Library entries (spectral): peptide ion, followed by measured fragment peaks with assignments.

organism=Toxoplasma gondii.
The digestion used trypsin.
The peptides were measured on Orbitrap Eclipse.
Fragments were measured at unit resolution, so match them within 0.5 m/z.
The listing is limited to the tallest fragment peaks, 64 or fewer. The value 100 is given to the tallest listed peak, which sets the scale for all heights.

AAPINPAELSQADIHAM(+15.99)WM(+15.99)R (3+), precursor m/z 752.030
(169.12,9)
(175.08,10) [y1]
(183.19,64)
(211.15,25)
(212.07,14)
(228.16,8)
(237.13,9)
(240.17,15) [b3]
(298.18,13)
(325.18,62)
(326.16,13)
(396.27,9)
(411.27,9)
(412.18,10)
(422.22,10)
(488.93,18) [y7 2+]
(508.34,9) [y3]
(596.68,20)
(634.81,8)
(657.59,9)
(683.75,20)
(689.59,19) [y11 2+]
(705.03,54) [y18 3+]
(713.79,9)
(726.43,14) [y5]
(728.67,14) [y19 3+]
(735.41,8)
(736.53,8)
(737.75,9)
(745.79,13)
(746.58,17)
(778.65,11)
(799.50,11)
(800.45,10)
(801.49,11)
(810.61,14) [y13 2+]
(812.47,16)
(818.51,9)
(830.78,16)
(846.08,14) [y14 2+]
(847.08,8)
(854.22,13)
(862.76,69)
(863.56,38)
(864.33,14)
(885.78,11)
(887.92,11)
(894.75,100) [y15 2+]
(895.66,36)
(919.82,42)
(920.59,17)
(931.61,8)
(935.59,11)
(942.83,9)
(951.71,46) [y16 2+]
(952.59,26)
(976.69,16) [y7]
(1008.03,9) [y17 2+]
(1024.61,8)
(1056.81,11) [y18 2+]
(1091.61,11) [y8]
(1162.69,12) [y9]
(1266.85,11)
(1267.80,10)
Match probability: 0.99

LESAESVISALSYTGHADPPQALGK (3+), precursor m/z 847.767
(200.04,11)
(201.09,14)
(204.12,11) [y2]
(215.16,39) [a2]
(218.10,10)
(243.18,37) [b2]
(283.18,26)
(288.20,12)
(317.28,11) [y3]
(330.24,23) [b3]
(331.20,12)
(355.24,14)
(372.24,72)
(373.19,14)
(383.29,11) [b4-H2O]
(456.24,13)
(545.47,10)
(551.31,8)
(582.39,13)
(591.72,36)
(592.51,67)
(680.38,8)
(698.47,12) [b7-H2O]
(710.53,100) [y7]
(711.51,48) [y7 M+1]
(712.44,10)
(721.61,22) [y14 2+]
(732.30,8)
(778.32,18) [y15 2+]
(813.81,12) [y16 2+]
(814.65,9)
(841.95,10) [prec-H2O 3+]
(857.32,31) [y17 2+]
(858.23,20)
(874.53,10)
(875.51,18)
(876.61,16)
(913.82,52) [y18 2+]
(914.76,23)
(916.52,14) [b9 or b18 2+]
(963.29,18) [y19 2+]
(964.01,9)
(1003.60,16)
(1004.61,9)
(1006.87,34) [y20 2+]
(1007.79,9)
(1071.32,21) [y21 2+]
(1072.22,12)
(1085.75,12)
(1086.67,9)
(1090.67,10) [y11]
(1106.89,11) [y22 2+]
(1116.68,19)
(1117.65,8)
(1150.53,30) [y23 2+]
(1151.51,18)
(1181.75,12)
(1182.76,26)
(1183.78,47)
(1184.79,17)
(1215.78,8)
(1302.71,11)
(1441.91,10) [y14]
(1589.85,12)
Match probability: 0.99